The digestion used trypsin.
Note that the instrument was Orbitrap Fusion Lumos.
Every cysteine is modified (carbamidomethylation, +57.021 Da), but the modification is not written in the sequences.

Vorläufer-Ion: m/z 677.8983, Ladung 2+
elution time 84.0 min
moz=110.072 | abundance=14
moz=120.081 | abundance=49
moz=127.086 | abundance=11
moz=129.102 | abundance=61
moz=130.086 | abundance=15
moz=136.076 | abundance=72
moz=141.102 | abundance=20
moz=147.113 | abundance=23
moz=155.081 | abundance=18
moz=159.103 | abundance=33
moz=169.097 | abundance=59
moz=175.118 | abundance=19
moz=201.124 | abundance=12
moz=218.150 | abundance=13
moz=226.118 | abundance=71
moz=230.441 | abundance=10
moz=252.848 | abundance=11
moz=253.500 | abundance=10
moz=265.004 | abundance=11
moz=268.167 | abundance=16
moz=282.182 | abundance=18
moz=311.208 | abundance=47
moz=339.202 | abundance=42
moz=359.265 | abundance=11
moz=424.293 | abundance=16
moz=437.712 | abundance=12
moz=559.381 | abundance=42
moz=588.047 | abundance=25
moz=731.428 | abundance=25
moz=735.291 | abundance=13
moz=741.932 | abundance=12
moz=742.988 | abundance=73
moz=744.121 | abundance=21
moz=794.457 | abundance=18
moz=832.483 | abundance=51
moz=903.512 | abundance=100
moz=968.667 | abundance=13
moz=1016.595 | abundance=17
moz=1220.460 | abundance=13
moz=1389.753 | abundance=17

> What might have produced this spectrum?
IGPAIATGN[Deamidated]TVVLK
P(correct): 98%

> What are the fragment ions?
- 147.113: y1
- 359.265: y3
- 559.381: y5
- 731.428: y7
- 832.483: y8
- 903.512: y9
- 1016.595: y10
- 268.167: b3
- 339.202: b4
- 129.102: y1-H2O
- 130.086: y1-NH3
- 311.208: a4
- 226.118: internal GPA
- 282.182: internal PAI

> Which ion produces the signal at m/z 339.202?
m/z 339.202 represents b4, namely the first 4 residues (IGPA), charge 1+.

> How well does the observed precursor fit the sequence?
The error is -3.5 ppm, given a calculated m/z of 677.9007.